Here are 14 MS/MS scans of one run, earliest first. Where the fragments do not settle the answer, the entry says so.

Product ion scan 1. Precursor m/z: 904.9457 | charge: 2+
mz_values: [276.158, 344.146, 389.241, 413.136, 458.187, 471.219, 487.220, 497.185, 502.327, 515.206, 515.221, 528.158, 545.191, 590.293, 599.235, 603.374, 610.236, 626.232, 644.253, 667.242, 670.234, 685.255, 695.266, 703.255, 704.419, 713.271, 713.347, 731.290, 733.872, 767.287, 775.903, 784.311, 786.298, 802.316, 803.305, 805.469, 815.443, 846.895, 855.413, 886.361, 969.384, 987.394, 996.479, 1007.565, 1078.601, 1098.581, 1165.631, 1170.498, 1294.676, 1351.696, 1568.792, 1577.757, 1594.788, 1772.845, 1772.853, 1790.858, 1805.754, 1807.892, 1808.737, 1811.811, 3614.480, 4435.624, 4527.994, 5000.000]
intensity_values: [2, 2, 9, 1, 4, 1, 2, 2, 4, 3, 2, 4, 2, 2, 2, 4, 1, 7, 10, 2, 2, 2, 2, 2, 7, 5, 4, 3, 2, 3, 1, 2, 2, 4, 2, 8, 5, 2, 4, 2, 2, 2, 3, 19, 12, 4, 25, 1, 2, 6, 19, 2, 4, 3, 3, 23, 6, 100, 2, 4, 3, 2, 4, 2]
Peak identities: y(2) +EK = 276.16 | y(11) = 1165.63 | y(12) +E = 1294.68 | y(13) +G = 1351.70 | y(15) +EN = 1594.79 | y(16)^2+ +D = 855.41 | b(3) +VDE = 344.15 | b(4) +N = 458.19 | b(5) +G = 515.21 | b(6) +E = 644.25 | y(15)-NH3 = 1577.76 | y(16)-NH3^2+ = 846.90
Top candidate: VDENGETATTTTTIVEK
Assignment confidence: 90%

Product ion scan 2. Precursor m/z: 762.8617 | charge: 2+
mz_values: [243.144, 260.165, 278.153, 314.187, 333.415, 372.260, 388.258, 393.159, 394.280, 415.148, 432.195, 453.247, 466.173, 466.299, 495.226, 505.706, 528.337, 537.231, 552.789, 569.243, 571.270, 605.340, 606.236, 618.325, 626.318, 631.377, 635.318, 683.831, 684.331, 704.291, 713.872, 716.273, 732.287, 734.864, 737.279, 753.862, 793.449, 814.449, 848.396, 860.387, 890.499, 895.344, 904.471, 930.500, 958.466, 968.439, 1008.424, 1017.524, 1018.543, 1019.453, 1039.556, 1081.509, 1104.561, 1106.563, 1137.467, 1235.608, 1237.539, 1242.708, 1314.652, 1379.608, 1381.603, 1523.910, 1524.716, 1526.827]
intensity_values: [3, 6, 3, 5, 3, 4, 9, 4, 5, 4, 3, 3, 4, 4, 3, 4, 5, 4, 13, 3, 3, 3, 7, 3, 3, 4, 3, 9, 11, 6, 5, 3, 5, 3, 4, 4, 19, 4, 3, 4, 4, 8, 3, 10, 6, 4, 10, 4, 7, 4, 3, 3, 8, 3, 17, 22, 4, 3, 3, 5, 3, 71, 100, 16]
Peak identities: y(4) = 388.26 | y(7) +YLE = 793.45 | y(8) +H = 930.50 | y(9) +S = 1017.52 | y(10) +S = 1104.56 | y(10)^2+ = 552.79 | y(11) +M = 1235.61 | y(12)^2+ +M = 683.83 | b(7) = 732.29 | b(8) +Y = 895.34 | b(9) +L = 1008.42 | b(10) +E = 1137.47 | b(10)^2+ = 569.24 | parent-H2O^2+ = 753.86 | parent = 1524.72 | y(12)^2+ 13C = 684.33
Top candidate: GTMMSSHYLEVAAK
Assignment confidence: 99%

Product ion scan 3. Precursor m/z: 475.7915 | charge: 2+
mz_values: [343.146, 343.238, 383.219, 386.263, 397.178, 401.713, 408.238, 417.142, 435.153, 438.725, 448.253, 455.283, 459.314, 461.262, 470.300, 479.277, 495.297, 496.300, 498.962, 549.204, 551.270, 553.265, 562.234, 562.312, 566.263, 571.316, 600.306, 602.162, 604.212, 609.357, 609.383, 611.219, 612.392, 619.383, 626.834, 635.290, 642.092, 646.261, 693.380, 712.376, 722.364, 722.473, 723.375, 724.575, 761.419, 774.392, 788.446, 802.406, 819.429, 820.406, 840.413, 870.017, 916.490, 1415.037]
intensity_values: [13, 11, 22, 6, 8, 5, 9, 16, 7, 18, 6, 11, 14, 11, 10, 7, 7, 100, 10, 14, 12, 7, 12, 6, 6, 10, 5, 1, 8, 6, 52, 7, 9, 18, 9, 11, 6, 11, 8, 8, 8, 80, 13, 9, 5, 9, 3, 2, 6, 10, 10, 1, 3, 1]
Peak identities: y(3) +AHR = 383.22 | y(4) +L = 496.30 | y(5) +I = 609.38 | y(6) +L = 722.47 | b(4) = 455.28 | y(4)-NH3 = 479.28
Top candidate: DILILAHR
Assignment confidence: 65%
Close rivals: another sequence or form (35%)

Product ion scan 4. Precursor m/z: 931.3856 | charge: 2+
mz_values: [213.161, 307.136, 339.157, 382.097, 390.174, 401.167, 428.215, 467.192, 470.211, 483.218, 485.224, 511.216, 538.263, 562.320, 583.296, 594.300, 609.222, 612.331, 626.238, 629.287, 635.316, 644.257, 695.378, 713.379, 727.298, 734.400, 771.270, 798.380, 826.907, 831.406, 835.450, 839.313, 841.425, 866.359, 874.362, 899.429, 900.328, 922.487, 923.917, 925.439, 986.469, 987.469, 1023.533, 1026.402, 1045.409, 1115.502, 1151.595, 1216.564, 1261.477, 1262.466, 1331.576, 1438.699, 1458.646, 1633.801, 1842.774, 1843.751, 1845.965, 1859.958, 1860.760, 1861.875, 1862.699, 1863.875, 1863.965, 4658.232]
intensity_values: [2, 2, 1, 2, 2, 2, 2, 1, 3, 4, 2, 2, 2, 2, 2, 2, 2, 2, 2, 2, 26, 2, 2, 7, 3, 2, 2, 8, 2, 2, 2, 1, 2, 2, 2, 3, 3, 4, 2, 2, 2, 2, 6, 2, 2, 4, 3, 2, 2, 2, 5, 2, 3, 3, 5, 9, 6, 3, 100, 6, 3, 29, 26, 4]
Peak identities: y(3) +YC[+57.0215]K = 470.21 | y(4) +L = 583.30 | y(6) +TF = 831.41 | y(11) = 1458.65 | y(13)^2+ +C[+57.0215]E = 874.36 | b(6) = 771.27 | b(7) +E = 900.33 | b(10)-H2O = 1261.48 | b(10)-NH3 = 1262.47
Top candidate: NC[+57.0215]EHETEMTFLYC[+57.0215]K
Assignment confidence: 90%

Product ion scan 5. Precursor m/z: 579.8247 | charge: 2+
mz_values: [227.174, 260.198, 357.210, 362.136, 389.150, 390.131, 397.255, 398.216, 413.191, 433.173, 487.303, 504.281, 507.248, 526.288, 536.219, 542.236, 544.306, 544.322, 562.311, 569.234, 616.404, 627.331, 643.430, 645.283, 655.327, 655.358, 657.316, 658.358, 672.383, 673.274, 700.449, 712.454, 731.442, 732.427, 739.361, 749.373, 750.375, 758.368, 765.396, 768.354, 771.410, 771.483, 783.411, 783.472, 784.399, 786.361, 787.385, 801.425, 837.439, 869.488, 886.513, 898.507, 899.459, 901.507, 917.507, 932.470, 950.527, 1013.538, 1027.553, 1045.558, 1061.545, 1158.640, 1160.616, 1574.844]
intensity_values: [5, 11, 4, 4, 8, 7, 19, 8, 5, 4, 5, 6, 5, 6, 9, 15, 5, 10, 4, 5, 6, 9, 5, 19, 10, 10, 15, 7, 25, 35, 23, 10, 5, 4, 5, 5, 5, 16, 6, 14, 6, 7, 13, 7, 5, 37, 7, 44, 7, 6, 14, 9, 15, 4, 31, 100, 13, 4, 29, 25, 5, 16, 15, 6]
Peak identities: y(2) +IK = 260.20 | y(3) +H = 397.26 | y(4) +F = 544.32 | y(5) +Q = 672.38 | y(6) +E = 801.43 | y(7) +M = 932.47 | y(8) +L = 1045.56 | b(2) +LL = 227.17 | b(7) = 899.46 | y(5)-NH3 = 655.36 | y(6)-H2O = 783.41 | y(6)-NH3 = 784.40 | y(8)-H2O = 1027.55 | parent = 1158.64 | int MEQ = 389.15 | int FHI = 398.22 | int QFH = 413.19 | int MEQF = 536.22 | int EQFH = 542.24
Top candidate: LLMEQFHIK
Assignment confidence: 99%

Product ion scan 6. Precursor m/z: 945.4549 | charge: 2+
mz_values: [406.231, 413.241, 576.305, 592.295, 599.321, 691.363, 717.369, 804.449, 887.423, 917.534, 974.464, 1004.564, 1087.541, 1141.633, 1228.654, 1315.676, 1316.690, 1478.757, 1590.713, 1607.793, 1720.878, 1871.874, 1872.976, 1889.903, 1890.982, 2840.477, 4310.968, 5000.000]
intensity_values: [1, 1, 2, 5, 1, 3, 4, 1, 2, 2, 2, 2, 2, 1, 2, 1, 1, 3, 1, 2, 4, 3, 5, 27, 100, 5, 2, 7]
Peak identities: y(15) = 1590.71 | b(6)-H2O = 599.32
Top candidate: SLVMSVSNMSHPTGSVTR
Assignment confidence: 60%
Close rivals: another sequence or form (40%)

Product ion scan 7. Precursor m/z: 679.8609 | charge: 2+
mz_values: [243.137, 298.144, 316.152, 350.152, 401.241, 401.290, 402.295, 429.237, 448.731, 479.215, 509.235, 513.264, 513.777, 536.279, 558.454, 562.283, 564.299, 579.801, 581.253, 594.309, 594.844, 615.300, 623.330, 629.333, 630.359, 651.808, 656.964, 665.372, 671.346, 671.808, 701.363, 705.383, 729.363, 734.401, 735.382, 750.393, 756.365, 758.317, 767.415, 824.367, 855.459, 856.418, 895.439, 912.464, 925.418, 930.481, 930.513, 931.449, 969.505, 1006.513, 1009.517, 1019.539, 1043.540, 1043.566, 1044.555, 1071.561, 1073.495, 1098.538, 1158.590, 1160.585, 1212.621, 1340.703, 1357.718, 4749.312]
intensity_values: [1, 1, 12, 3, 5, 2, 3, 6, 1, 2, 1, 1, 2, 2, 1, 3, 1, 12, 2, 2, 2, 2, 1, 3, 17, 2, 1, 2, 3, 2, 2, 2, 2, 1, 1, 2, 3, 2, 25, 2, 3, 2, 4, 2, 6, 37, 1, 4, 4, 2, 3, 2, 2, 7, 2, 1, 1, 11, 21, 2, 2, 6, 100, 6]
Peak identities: y(3) +IIR = 401.29 | y(5) +ND = 630.36 | y(6) +H = 767.42 | y(7) +Y = 930.48 | y(8) +I = 1043.57 | y(9) +D = 1158.59 | y(9)^2+ = 579.80 | b(3) +SLD = 316.15 | b(4) +I = 429.24 | b(6) +YH = 729.36 | y(6)-NH3 = 750.39 | y(7)-H2O = 912.46 | y(8)-NH3^2+ = 513.78 | b(3)-H2O = 298.14 | a(4) = 401.24 | a(6) = 701.36 | parent-NH3^2+ = 671.35
Top candidate: SLDIYHNDIIR
Assignment confidence: 98%

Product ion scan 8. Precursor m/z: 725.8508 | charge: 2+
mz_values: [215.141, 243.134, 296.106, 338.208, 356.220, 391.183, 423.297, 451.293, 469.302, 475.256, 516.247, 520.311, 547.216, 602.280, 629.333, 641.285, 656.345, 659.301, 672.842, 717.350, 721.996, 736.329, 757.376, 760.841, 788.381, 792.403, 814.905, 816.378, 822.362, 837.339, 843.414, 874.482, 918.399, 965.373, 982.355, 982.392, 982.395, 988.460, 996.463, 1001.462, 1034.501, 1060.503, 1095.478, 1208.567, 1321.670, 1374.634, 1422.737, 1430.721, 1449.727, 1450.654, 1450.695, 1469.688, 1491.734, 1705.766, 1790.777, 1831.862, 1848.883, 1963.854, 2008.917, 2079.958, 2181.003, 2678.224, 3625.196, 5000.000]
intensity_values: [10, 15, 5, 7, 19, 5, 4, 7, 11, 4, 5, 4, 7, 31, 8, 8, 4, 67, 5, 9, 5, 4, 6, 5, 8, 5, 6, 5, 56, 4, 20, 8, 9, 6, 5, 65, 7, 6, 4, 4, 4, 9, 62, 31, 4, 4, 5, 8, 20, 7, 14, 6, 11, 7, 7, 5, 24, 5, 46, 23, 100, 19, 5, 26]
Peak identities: y(3) +DEK = 391.18 | y(5) +PN = 602.28 | y(6) +G = 659.30 | y(7) +Y = 822.36 | y(8) +C[+57.0215] = 982.39 | y(9) +L = 1095.48 | y(10) +L = 1208.57 | b(2) +EL = 243.13 | b(3) +L = 356.22 | b(4) +L = 469.30 | b(5) +C[+57.0215] = 629.33 | b(6) +Y = 792.40 | b(9) +GPN = 1060.50 | y(6)-H2O = 641.29 | y(8)-NH3 = 965.37 | b(3)-H2O = 338.21 | b(4)-H2O = 451.29 | a(2) = 215.14 | parent = 1450.70
Top candidate: ELLLC[+57.0215]YGPNDEK
Assignment confidence: 95%

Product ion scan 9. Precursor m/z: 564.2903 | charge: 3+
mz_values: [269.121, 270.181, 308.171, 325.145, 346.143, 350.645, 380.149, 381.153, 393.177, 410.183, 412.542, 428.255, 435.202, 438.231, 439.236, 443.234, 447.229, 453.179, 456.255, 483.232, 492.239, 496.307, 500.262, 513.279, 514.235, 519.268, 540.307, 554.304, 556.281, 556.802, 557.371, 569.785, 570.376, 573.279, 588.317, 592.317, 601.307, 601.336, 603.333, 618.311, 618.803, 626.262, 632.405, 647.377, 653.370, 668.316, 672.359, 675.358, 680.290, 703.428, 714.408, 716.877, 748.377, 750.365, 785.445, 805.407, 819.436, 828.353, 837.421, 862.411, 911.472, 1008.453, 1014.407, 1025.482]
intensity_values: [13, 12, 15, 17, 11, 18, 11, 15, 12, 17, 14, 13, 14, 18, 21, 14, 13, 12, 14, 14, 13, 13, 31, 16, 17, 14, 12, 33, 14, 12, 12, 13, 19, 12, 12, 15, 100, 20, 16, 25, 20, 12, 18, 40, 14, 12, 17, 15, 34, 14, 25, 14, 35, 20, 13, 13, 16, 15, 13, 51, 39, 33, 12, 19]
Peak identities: y(4) = 500.26 | y(5) +T = 601.31 | y(6) +F = 748.38 | y(7) +N = 862.41 | y(8) +Y = 1025.48 | y(9)^2+ +L = 569.79 | y(10)^2+ +P = 618.31 | y(4)-NH3 = 483.23 | y(8)-NH3 = 1008.45 | b(3)-H2O = 325.15 | b(4)-H2O = 438.23 | b(13)-NH3^2+ = 750.37
Top candidate: QVDIPLYNFTTHSR
Assignment confidence: 98%

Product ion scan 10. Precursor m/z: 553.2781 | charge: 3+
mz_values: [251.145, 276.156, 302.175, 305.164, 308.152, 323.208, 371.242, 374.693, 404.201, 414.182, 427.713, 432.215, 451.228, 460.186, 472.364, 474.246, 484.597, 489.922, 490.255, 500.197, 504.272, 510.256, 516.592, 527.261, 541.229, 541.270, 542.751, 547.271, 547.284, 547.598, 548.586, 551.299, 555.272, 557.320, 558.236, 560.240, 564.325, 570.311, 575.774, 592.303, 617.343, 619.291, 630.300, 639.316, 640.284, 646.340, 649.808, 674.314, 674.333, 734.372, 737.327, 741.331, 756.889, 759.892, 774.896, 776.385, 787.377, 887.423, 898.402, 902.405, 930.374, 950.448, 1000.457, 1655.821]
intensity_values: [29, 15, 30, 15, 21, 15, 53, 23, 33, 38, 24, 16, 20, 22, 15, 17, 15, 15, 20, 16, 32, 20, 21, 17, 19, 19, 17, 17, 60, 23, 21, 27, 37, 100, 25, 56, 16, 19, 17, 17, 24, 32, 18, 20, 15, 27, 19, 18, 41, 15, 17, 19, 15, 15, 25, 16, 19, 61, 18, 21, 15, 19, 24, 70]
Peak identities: y(3) +VPR = 371.24 | y(4) +W = 557.32 | b(5) = 674.33 | b(8) +PDN = 1000.46 | a(5) = 646.34 | parent-H2O^3+ = 547.27 | parent-NH3^3+ = 547.60
Top candidate: FFEHLPDNTWVPR
Assignment confidence: 65%
Close rivals: another sequence or form (35%)

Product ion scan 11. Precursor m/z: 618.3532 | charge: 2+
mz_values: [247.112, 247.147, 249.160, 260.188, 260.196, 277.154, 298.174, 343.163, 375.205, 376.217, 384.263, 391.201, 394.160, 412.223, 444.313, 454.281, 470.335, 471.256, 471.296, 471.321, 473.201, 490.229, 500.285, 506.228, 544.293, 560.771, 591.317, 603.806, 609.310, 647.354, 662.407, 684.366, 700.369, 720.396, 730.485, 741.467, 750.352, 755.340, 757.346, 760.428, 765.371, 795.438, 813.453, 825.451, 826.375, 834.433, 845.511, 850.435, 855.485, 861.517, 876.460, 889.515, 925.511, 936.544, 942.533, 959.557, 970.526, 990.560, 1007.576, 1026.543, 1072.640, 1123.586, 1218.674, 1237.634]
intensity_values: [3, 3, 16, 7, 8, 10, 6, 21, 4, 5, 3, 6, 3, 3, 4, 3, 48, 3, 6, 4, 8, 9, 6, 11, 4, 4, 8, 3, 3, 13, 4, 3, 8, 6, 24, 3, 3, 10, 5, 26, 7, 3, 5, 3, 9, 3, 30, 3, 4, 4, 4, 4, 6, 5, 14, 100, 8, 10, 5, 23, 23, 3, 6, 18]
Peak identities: y(2) +IK = 260.20 | y(4) +PI = 470.34 | y(6) +IF = 730.49 | y(7) +D = 845.51 | y(8) +N = 959.56 | y(9) +L = 1072.64 | b(2) +YL = 277.15 | b(3) +N = 391.20 | b(4) +D = 506.23 | y(8)-NH3 = 942.53 | a(2) = 249.16 | int LND = 343.16 | int IFPI = 471.30 | int NDIF = 490.23
Top candidate: YLNDIFPIIK
Assignment confidence: 90%

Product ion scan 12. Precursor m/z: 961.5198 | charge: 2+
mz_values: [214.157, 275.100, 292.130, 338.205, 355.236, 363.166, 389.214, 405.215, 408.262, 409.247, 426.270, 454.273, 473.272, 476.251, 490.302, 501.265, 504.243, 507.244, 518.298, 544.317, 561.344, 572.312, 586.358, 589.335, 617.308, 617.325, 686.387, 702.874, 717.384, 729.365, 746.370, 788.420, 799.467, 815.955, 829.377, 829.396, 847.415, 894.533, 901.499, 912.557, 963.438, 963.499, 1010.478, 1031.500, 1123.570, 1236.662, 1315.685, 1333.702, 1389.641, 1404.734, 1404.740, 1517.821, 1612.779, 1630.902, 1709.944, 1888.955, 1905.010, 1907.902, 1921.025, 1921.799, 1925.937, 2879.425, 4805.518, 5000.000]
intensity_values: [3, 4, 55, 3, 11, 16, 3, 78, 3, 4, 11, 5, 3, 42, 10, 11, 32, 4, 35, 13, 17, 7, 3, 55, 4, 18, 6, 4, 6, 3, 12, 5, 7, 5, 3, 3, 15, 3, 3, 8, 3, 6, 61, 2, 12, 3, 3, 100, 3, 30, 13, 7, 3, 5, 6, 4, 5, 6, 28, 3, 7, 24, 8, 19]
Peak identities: y(9) = 1010.48 | y(10) +L = 1123.57 | y(11) +I = 1236.66 | y(12) +P = 1333.70 | b(3) +FLQ = 389.21 | b(4) +S = 476.25 | b(5) +I = 589.34 | b(6) +P = 686.39 | b(7) +I = 799.47 | b(8) +L = 912.56 | y(12)-H2O = 1315.69 | b(5)-NH3 = 572.31 | b(8)-H2O = 894.53 | int SGF = 292.13
Top candidate: FLQSIPILLVEAC[+57.0215]SGFK
Assignment confidence: 75%
Close rivals: another sequence or form (25%)

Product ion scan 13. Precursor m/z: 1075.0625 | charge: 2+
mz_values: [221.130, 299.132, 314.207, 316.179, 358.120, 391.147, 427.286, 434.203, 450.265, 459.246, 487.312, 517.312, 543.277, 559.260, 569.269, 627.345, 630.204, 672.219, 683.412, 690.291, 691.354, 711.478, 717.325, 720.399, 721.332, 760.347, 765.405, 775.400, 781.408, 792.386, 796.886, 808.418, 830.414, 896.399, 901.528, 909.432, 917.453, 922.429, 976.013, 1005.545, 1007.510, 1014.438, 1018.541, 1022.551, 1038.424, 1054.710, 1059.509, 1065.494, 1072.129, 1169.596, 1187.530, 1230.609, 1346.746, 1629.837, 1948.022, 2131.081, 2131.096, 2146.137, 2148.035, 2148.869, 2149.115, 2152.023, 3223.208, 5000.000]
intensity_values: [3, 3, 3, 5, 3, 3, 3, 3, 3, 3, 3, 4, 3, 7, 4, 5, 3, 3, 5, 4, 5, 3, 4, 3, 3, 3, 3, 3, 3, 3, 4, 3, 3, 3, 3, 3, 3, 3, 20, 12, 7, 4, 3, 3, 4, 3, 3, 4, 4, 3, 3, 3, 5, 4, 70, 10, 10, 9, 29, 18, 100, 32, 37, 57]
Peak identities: y(4) = 517.31 | y(8) = 1005.55 | y(11) +DIL = 1346.75 | y(16) = 1948.02 | b(3) +NSP = 299.13 | b(5) +PY = 559.26 | b(6) +M = 690.29 | parent = 2149.12
Top candidate: NSPPYMLDILPDLYQTLR
Assignment confidence: 30%
Close rivals: another sequence or form (70%)

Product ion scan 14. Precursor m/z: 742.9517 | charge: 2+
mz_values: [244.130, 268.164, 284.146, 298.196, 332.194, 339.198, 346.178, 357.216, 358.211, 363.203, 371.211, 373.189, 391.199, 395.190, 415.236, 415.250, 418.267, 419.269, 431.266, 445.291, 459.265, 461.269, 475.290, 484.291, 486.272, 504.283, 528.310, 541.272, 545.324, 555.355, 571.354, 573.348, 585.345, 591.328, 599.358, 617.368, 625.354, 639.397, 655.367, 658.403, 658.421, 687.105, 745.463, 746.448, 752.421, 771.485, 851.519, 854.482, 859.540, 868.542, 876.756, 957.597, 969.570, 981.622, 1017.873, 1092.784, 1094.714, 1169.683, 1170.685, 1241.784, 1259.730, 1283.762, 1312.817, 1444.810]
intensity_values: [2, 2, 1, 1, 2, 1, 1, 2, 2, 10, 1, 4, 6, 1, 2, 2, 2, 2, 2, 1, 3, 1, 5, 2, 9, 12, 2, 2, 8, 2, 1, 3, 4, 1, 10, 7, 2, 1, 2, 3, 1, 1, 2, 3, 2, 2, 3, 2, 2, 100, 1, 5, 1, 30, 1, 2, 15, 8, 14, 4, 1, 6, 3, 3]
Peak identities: y(4) = 545.32 | y(5) +L = 658.40 | y(6) +L = 771.49 | y(7) +P = 868.54 | y(8) +I = 981.62 | y(9) +L = 1094.71 | y(10) +F = 1241.78 | y(11) +A = 1312.82 | b(3) +TAA = 244.13 | b(4) +F = 391.20 | b(5) +L = 504.28 | b(6) +I = 617.37 | y(7)-NH3 = 851.52 | b(4)-H2O = 373.19 | b(5)-H2O = 486.27 | b(6)-H2O = 599.36 | a(4) = 363.20 | int LAW = 371.21 | int LLAW = 484.29
Top candidate: TAAFLIPLLAWIR
Assignment confidence: 99%

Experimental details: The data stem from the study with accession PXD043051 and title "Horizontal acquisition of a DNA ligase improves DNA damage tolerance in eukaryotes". Organism: Adineta vaga. The sample: material: whole animal soluble protein extract. The digestion used trypsin. Instrument = timsTOF Pro.